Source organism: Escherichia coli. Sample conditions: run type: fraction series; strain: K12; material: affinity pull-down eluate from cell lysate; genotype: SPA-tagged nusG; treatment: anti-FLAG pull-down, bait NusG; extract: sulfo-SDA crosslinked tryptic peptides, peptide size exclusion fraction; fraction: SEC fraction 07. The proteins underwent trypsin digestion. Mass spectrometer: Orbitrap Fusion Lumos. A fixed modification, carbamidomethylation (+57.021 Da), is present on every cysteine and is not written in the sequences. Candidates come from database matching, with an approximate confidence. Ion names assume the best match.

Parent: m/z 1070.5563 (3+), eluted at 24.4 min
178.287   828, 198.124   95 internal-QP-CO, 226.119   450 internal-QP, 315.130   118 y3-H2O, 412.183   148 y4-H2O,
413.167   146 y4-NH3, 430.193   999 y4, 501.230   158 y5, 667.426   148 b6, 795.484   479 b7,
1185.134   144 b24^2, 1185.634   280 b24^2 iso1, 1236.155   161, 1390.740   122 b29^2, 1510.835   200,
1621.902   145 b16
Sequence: VRNLLAQPAAGTTEAKPAPAPQADTPAAAPQGE (0.60); or other (0.40)